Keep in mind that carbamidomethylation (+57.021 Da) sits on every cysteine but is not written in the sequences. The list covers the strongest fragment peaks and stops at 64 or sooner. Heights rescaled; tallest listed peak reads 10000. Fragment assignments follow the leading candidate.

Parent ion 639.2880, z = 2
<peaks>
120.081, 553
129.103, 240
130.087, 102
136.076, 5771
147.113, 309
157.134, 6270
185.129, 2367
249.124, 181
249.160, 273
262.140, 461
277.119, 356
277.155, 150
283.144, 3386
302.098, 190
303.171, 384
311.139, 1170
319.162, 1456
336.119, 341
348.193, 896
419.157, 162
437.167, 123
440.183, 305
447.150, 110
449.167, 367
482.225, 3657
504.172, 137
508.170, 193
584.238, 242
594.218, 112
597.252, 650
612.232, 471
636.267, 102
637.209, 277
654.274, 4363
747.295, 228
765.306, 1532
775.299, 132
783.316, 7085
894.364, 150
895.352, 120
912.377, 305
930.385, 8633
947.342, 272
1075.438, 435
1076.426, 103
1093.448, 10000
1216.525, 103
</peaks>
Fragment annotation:
147.113: y1+ +K
262.140: y2+ +D
319.162: y3+ +G
482.225: y4+ +Y
597.252: y5+ +D
654.274: y6+ +G
783.316: y7+ +E
930.385: y8+ +F
1093.448: y9+ +Y
185.129: b2+ +AI
348.193: b3+ +Y
129.103: y1-H2O+
130.087: y1-NH3+
636.267: y6-H2O+
765.306: y7-H2O+
912.377: y8-H2O+
1075.438: y9-H2O+
1076.426: y9-NH3+
157.134: a2+
249.124: int FE-CO
249.160: int IY-CO
277.119: int FE
277.155: int IY
283.144: int YF-CO
302.098: int EGD
311.139: int YF
336.119: int GDY
440.183: int YFE
449.167: int FEGD
120.081: immonium F
136.076: immonium Y
Leading candidate: AIYFEGDYGDK, high
Elemental formula: C59H80N12O20; Theoretical neutral mass: 1276.5612 Da; Mass error: +0.2 ppm; Source protein: Elongation factor G, mitochondrial (LOC113501033, A0A7E5WAX9); Location: 218-228; Order taken from the database: A1-I2

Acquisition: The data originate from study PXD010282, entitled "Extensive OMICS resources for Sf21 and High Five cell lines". Species in the dataset: Spodoptera frugiperda and Trichoplusia ni. The sample: strain: High Five; material: cells; extract: tryptic peptides, high pH reversed-phase prefractionated; method: MaxQuant Andromeda peak list, HCD FTMS. The proteins underwent trypsin digestion. The software merged each recognised isotope cluster into one peak at charge 1.